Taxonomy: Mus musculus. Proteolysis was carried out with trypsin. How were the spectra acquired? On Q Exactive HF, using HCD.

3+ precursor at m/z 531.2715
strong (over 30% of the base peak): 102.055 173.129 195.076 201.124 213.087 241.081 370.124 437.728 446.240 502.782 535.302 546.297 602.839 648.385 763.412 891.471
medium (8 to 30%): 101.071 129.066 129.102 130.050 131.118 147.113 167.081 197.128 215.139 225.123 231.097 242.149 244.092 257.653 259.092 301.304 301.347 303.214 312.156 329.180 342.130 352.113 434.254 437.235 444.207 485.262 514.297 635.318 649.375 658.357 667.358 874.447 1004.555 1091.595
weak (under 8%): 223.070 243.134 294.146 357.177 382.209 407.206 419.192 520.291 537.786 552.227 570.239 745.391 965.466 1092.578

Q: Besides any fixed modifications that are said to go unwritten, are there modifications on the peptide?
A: No modification to report.

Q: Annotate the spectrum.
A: Q immonium at 101.071, a1+ at 102.055, y1-H2O+ at 129.102, y1+ at 147.113, internal LS-CO at 173.129, internal IT-H2O at 197.128, internal LS at 201.124, internal IT at 215.139, internal EL-H2O at 225.123, a2+ at 231.097, b2-H2O+ at 241.081, internal LQ at 242.149, internal EL at 243.134, internal QD at 244.092, b2+ at 259.092, y2+ at 303.214, internal SLQ at 329.180, internal LQD at 357.177, b3-H2O+ at 370.124, y6++ at 382.209, y3+ at 434.254, y7-H2O++ at 437.235, y7-NH3++ at 437.728, internal SLQD at 444.207, y7++ at 446.240, y8++ at 502.782, y4+ at 535.302, y9-NH3++ at 537.786, y9++ at 546.297, b5-H2O+ at 570.239, y10++ at 602.839, y5+ at 648.385, y11-H2O++ at 658.357, y11++ at 667.358, y6+ at 763.412, y7-NH3+ at 874.447, y7+ at 891.471, y8+ at 1004.555, y9+ at 1091.595

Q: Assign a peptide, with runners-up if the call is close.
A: EEELSLQDITMRK, 99%

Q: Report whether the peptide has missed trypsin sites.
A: 1 left uncut: after R12.

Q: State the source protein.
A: Actin-binding protein WASF1 (Wasf1, Q8R5H6), residues 87 to 99.

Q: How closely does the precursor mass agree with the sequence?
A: The computed m/z is 531.2714; the error is therefore +0.2 ppm.

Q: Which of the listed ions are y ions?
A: y1, y2, y3, y4, y5, y6, y7, y8, y9, y10 and y11.